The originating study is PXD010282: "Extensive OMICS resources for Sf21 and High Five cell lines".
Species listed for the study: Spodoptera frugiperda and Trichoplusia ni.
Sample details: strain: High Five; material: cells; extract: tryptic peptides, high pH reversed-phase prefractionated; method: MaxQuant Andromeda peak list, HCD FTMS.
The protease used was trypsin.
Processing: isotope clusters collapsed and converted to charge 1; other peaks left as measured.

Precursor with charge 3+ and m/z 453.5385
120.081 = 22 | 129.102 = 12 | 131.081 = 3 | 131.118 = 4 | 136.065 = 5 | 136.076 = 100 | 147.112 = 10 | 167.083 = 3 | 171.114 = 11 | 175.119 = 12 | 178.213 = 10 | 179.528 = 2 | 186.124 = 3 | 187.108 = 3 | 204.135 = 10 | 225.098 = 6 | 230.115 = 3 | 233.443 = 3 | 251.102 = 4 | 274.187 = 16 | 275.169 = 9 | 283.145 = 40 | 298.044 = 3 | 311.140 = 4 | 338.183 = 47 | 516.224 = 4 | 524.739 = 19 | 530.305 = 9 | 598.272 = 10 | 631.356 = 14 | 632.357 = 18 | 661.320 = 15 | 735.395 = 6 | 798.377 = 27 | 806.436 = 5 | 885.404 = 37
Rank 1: YFYSHQEEAGK (confidence 99%)
Theoretical neutral mass: 1357.5939 Da
Precursor error: -0.2 ppm
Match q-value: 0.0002
Source protein: Peroxidase-like isoform X1 (LOC113496802, A0A7E5VUD9)
Precursor neutral mass: 1357.594 Da
Residues whose order the peaks leave open: Q6-E8
Annotated peaks: 147.112 -> y1, 204.135 -> y2, 275.169 -> y3, 661.320 -> y6, 798.377 -> y7, 885.404 -> y8, 524.739 -> y9^2, 598.272 -> y10^2, 311.140 -> b2, 129.102 -> y1-18, 186.124 -> y2-18, 187.108 -> y2-17, 516.224 -> y5-17, 283.145 -> a2, 225.098 -> internal SH, 251.102 -> internal YS, 120.081 -> F immonium, 136.076 -> Y immonium